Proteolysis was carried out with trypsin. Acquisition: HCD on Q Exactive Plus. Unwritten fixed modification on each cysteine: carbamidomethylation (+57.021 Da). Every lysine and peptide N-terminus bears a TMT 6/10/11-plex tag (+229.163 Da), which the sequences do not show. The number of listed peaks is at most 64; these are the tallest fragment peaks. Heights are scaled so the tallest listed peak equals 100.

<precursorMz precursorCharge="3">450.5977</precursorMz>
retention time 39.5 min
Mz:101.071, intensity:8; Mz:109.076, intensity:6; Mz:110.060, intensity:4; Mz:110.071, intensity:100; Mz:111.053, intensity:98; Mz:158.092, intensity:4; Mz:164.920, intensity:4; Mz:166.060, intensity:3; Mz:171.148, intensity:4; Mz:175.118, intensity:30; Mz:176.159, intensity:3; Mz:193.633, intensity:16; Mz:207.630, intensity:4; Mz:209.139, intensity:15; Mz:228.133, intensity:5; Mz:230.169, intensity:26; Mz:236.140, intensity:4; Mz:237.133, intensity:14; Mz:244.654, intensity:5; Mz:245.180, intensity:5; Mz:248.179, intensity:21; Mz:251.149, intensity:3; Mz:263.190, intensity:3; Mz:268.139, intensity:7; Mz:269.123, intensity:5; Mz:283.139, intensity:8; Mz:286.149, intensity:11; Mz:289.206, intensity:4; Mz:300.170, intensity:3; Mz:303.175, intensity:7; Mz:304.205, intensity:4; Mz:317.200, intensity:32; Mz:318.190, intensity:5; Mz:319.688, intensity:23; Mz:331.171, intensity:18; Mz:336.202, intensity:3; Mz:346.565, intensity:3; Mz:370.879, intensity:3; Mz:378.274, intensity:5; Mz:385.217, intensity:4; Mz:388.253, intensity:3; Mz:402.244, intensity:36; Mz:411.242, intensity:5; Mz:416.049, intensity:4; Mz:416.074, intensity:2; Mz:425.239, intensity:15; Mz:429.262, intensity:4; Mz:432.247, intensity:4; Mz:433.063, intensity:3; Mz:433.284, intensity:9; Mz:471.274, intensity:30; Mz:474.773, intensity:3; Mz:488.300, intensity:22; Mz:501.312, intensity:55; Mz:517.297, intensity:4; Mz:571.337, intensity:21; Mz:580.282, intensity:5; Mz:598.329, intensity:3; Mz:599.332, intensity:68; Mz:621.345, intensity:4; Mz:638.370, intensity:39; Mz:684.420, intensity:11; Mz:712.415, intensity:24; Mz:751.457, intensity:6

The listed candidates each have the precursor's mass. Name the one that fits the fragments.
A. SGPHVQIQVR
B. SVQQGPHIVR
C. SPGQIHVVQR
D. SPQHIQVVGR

Candidate C, SPGQIHVVQR. b and y ions with a match: 6 for A, 3 for B, 14 for C and 3 for D.

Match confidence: 99%
Fragment assignments: 175.118 = y1, 303.175 = y2, 402.244 = y3, 501.312 = y4, 638.370 = y5, 319.688 = y5++, 751.457 = y6, 517.297 = y9++, 317.200 = b1, 471.274 = b3, 599.332 = b4, 712.415 = b5, 425.239 = b6++, 474.773 = b7++, 158.092 = y1-NH3, 286.149 = y2-NH3, 385.217 = y3-NH3, 621.345 = y5-NH3, 289.206 = a1, 571.337 = a4, 684.420 = a5, 209.139 = int HV-CO, 228.133 = int VQ, 237.133 = int HV, 251.149 = int IH, 283.139 = int PGQ, 336.202 = int HVV, 101.071 = imm. Q, 110.071 = imm. H, 230.169 = cleaved tag